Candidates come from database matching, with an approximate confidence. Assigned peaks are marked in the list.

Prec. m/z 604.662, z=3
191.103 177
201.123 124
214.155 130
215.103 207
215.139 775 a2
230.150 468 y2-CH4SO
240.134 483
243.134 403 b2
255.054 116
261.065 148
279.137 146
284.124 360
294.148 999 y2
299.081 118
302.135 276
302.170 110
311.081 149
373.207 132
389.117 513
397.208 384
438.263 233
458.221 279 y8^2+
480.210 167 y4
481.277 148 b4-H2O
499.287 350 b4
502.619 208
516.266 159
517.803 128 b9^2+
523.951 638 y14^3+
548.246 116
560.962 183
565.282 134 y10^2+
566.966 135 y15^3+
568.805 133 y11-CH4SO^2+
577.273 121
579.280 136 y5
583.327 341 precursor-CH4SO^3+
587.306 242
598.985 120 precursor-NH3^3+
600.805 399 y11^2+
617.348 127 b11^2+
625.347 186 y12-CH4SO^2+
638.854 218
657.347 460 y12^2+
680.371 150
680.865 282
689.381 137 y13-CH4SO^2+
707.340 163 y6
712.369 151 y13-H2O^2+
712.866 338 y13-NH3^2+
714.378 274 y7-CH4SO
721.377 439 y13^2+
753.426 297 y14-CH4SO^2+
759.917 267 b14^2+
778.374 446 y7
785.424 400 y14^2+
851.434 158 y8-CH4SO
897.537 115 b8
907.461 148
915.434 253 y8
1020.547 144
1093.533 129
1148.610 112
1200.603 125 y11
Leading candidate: LEKQIATLHAQVADM[Oxidation]K
ID confidence: 0.99
PTMs: oxidation on M15
Elemental formula: C78H134N22O25S
Share of listed intensity explained: 63%
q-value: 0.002
Protein: Myosin-9 (MYH9, P35579)
Taxon: Homo sapiens
Observed mass: 1810.964 Da
Order not shown by the fragments: T7-L8, A13-D14, M15-K16

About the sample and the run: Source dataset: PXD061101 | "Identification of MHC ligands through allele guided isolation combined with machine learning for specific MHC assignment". Organism of origin: Homo sapiens. The study tests how the acetonitrile concentration used to elute MHC class I ligands from C18 cartridges changes which ligands are recovered, including modified peptides and allele-specific ligands. Immunoprecipitated MHC eluates from one cell line lysate were split and eluted with 5%, 20%, 35%, 50% acetonitrile or a sequential mix. The data also support a new MHC class I ligand prediction algorithm. Sample conditions: strain: LP-1; material: cell line MHC class I immunopeptides; extract: 50% acetonitrile C18 elution. The peptides under study were measured in the absence of a protease digestion step. Peptides were fragmented with HCD and the spectra were recorded on Q Exactive.